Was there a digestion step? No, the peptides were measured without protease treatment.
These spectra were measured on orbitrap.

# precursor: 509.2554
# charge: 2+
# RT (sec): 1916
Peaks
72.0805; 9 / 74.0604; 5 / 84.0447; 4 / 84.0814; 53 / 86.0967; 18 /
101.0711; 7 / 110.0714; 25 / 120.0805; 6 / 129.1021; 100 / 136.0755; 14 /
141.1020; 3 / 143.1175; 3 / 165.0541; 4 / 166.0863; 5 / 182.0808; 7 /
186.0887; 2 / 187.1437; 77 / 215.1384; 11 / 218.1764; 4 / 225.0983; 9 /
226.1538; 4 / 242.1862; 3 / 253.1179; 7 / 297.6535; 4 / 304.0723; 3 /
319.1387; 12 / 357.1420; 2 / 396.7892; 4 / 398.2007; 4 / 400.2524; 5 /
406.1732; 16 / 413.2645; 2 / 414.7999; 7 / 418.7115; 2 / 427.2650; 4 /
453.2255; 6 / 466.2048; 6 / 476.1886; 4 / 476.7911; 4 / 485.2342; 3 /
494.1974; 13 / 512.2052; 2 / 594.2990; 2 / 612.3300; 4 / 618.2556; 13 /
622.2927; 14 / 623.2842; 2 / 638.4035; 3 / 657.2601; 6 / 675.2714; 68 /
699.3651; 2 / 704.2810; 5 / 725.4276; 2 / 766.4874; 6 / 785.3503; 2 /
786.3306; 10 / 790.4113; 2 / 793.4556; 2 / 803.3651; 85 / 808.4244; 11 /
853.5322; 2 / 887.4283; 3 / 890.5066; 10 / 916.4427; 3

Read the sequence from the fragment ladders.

Precursor at m/z 509.2554 and 2+, hence neutral mass 1016.496 Da.

y ladder (C-terminus first), start = water + proton (19.018):
y1 182.0808: +163.0630 = Y
y2 319.1387: +137.0579 = H
y3 406.1732: +87.0345 = S
y5 618.2556: +212.0824 = a gap that may be D + P (this step gives no order)
y6 675.2714: +57.0158 = G
y7 803.3651: +128.0937 = K
y8 916.4427: +113.0776 = L/I
From: last y ion; to: whole peptide (MH+); difference: 101.06 = T

b ladder (N-terminus first), start = proton (1.007):
b2 215.1384: +214.1311 = a gap that may be L/I + T (this step gives no order)
b4 400.2524: +185.1140 = a gap that may be G + K (this step gives no order)
b6 612.3300: +212.0776 = a gap that may be D + P (this step gives no order)
b7 699.3651: +87.0351 = S
Gap from the last b ion to MH+ - H2O: 300.13 = a gap that may be H + Y, or N + W (this step gives no order)

Reading, N- to C-terminus: TLKG[gap 212.0776]SHY (unresolved stretches are given as masses). Any L could be I.

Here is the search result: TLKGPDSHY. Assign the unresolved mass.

- PD: calculated 212.080, observed 212.0776
Its calculated mass is 1016.493 Da, and the precursor gives 1016.496.

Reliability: 99%
Explained peaks: a1 (74.0604) | immonium K-NH3 (84.0814) | immonium L/I (86.0967) | immonium H (110.0714) | immonium Y (136.0755) | y1 (182.0808) | a2 (187.1437) | b2 (215.1384) | internal-SH (225.0983) | internal-LK (242.1862) | y2 (319.1387) | internal-GPDS (357.1420) | internal-KGPD (398.2007) | b4 (400.2524) | y3 (406.1732) | b8 2+ (418.7115) | b6 (612.3300) | y5 (618.2556) | y6-H2O (657.2601) | y6 (675.2714) | b7 (699.3651) | y7-H2O (785.3503) | y7-NH3 (786.3306) | y7 (803.3651) | y8 (916.4427)